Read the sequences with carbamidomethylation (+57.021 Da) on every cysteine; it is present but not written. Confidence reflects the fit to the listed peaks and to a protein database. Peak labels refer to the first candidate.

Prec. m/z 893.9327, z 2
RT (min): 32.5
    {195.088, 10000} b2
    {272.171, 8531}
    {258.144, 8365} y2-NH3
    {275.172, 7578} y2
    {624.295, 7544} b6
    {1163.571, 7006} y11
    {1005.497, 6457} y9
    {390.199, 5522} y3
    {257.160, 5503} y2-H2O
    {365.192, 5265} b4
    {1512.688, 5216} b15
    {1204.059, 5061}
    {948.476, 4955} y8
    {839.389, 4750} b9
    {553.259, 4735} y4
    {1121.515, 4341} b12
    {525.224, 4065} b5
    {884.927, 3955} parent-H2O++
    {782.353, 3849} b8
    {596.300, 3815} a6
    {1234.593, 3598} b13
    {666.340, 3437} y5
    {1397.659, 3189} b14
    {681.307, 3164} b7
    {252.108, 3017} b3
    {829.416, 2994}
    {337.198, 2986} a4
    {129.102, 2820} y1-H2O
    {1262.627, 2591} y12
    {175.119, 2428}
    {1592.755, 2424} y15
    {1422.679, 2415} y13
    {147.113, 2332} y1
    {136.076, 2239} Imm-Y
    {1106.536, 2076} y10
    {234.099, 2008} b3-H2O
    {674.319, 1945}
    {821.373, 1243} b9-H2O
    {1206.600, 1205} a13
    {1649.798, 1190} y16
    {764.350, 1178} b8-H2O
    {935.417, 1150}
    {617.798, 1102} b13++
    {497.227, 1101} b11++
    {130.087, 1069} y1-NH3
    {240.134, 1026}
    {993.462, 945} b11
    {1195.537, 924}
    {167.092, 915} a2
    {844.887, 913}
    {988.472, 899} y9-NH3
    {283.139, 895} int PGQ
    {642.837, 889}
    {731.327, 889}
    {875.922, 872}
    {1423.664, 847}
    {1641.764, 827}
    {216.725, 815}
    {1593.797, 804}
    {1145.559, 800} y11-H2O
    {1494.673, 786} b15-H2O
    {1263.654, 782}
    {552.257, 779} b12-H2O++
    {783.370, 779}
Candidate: HGGLCVGTGPGQLYDQK
Conf.: secure
Mass error: +2.3 ppm
Bonds covered: 15 of 16
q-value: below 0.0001
Protein match: FAD-binding PCMH-type domain-containing protein (FRAAL2801, Q0RM07)
Position in protein: 404-420
Organism: Frankia alni
Measured neutral mass: 1785.851 Da

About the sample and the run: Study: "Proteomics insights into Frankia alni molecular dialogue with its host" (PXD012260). The origin of the sample is Frankia alni ACN14a. Sample conditions: strain: ACN14a. Proteolysis: trypsin. Data were collected on Q Exactive.